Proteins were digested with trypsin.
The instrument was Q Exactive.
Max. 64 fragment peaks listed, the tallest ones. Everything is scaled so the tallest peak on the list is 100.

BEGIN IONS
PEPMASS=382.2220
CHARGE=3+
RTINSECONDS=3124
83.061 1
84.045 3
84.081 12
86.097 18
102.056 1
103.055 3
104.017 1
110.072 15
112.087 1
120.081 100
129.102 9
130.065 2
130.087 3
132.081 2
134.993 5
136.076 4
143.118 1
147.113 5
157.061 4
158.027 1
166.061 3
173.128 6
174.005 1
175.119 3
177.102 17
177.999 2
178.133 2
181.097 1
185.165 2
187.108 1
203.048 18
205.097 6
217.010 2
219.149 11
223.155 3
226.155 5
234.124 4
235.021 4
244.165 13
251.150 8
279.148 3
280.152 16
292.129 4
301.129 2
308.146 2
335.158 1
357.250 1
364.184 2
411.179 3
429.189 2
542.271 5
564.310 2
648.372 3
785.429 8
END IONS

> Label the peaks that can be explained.
Q-NH3 immonium 84.045
K-NH3 immonium 84.081
L/I immonium 86.097
H immonium 110.072
F immonium 120.081
y1-H2O 129.102
y1-NH3 130.087
Y immonium 136.076
y1 147.113
a2 219.149
internal LH-CO 223.155
y2-H2O 226.155
y2 244.165
internal LH 251.150
internal YQ 292.129
internal HY 301.129
y3 357.250
internal HYQ 429.189
internal LHYQ 542.271
y5 648.372
y6 785.429

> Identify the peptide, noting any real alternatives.
FVLHYQLPK (confidence 0.99)